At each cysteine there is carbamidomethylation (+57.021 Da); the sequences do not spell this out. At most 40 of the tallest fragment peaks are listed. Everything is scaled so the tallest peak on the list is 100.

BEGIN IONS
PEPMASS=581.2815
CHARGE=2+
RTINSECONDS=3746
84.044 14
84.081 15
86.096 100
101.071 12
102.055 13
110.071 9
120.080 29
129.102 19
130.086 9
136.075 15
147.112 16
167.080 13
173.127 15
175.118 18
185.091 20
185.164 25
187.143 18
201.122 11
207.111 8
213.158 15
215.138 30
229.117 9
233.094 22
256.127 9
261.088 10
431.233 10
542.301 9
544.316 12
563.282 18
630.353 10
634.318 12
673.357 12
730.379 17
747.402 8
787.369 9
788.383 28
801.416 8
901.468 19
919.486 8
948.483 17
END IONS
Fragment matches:
175.118,y1+
431.233,y3+
544.316,y4+
673.357,y5+
788.383,y6+
901.468,y7+
261.088,b2+
102.055,a1+
233.094,a2+
84.044,immonium E-H2O
86.096,immonium L/I
101.071,immonium Q
Candidate: EMLDELQQR (confidence 99%)
Modifications: none | Calculated mass: 1160.5496 Da | Explained intensity: 40% | Organism: Sparus aurata | Precursor neutral mass: 1160.548 Da | Order not fixed by the main ion series: E1-M2

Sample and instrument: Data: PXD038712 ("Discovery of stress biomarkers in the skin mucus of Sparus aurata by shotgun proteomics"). Sample: Sparus aurata. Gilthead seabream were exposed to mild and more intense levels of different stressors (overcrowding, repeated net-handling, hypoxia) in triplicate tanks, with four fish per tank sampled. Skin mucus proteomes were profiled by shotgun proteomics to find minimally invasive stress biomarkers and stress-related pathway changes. The sample: material: skin mucus; treatment: hypoxia. The proteins had been digested by trypsin. Instrument = Q Exactive.